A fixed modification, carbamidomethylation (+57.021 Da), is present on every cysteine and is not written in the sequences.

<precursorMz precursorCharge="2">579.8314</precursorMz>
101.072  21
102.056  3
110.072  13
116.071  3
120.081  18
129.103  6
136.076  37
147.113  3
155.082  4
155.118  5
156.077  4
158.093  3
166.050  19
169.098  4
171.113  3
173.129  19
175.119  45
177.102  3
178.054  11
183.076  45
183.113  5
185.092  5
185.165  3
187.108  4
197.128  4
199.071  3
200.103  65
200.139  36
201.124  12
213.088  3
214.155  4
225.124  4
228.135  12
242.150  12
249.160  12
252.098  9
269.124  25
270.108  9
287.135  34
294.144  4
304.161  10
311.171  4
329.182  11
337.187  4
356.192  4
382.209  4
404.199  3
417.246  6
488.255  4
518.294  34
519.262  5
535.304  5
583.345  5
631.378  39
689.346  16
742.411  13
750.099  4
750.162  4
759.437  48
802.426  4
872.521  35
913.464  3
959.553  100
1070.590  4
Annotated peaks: 175.119 is y1, 304.161 is y2, 417.246 is y3, 518.294 is y4, 631.378 is y5, 759.437 is y6, 872.521 is y7, 959.553 is y8, 200.103 is b2, 287.135 is b3, 742.411 is b7, 158.093 is y1-NH3, 1070.590 is y9-NH3, 535.304 is y9-H2O(2+), 183.076 is b2-NH3, 269.124 is b3-H2O, 270.108 is b3-NH3, 382.209 is b4-H2O, 173.129 is int. SL-CO, 183.113 is int. SL-H2O, 201.124 is int. SL, 214.155 is int. LQ-CO, 242.150 is int. LQ, 311.171 is int. QSL-H2O, 329.182 is int. QSL, 101.072 is immonium Q, 102.056 is immonium E
Peptide candidates:
  AQSLQLTIER (prob. 0.99)
Modifications: none; Calculated mass: 1157.6404 Da; Precursor error: +6.7 ppm; Explained intensity: 68%; Bond coverage: 8 of 9; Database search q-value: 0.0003; Observed mass: 1157.648 Da; Stretches of unproven order: A1-Q2

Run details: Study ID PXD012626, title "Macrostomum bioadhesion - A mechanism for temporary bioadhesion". The sample was sourced from Macrostomum lignano. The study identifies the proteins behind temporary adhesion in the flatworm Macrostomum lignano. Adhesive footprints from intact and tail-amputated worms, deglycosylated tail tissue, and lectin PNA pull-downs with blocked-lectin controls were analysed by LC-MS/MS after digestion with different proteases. The sample: strain: DV1; material: tail tissue; extract: deglycosylated. The peptides come from proteins digested with trypsin. MS2 spectra: HCD, acquired on Q Exactive.